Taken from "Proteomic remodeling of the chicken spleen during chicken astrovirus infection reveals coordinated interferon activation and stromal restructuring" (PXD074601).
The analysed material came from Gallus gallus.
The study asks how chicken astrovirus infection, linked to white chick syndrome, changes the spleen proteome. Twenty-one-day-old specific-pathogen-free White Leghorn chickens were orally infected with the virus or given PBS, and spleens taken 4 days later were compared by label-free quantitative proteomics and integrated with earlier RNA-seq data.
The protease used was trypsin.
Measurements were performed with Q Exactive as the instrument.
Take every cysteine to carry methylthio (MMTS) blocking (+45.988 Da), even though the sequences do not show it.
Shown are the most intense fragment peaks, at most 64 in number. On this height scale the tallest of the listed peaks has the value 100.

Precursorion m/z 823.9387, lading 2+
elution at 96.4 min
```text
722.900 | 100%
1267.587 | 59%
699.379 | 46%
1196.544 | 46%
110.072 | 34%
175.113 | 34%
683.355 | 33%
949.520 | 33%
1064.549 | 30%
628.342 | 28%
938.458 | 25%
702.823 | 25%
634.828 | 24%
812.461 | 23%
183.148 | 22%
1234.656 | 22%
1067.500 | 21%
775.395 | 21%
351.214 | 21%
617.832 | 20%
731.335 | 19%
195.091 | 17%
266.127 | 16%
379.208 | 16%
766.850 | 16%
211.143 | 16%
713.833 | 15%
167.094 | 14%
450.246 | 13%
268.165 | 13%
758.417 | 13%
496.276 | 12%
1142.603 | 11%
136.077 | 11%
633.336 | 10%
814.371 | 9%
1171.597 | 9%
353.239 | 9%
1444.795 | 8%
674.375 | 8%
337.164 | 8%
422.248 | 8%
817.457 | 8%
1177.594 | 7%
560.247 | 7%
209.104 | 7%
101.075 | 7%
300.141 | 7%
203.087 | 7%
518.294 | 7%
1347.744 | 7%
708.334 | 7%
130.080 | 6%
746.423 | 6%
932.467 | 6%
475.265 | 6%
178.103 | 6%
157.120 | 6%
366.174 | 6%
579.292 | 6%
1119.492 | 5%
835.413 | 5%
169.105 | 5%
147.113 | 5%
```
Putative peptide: MAPLGIDHIAPNIER [0.99]
Formula: C72H119N21O21S
Calculated monoisotopic mass: 1645.8610 Da
Matched intensity: 40%
Backbone bonds with an ion: 9 of 14
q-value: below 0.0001
Taxon: Gallus gallus
Residues the ladder does not order: G5-I6, P11-R15
Peaks accounted for: 110.07 = imm. H, 203.09 = b2, 268.17 = internal-PLG, 300.14 = b3, 475.27 = y8 2+, 496.28 = internal-PLGID, 617.83 = y11 2+, 628.34 = y5, 633.34 = internal-PLGIDH, 674.38 = y12 2+, 699.38 = y6, 722.90 = y13 2+, 758.42 = y14 2+, 812.46 = y7, 835.41 = b8, 949.52 = y8, 1064.55 = y9, 1234.66 = y11, 1347.74 = y12, 1444.80 = y13
Likely interfering peptide: IAGHAEEYGAETLER/2 at m/z 823.39, with 379.21 = b4, 450.25 = b5, 518.29 = y4, 579.29 = b6, 708.33 = b7, 775.40 = y7, 938.46 = y8, 1067.50 = y9, 1196.54 = y10, 1267.59 = y11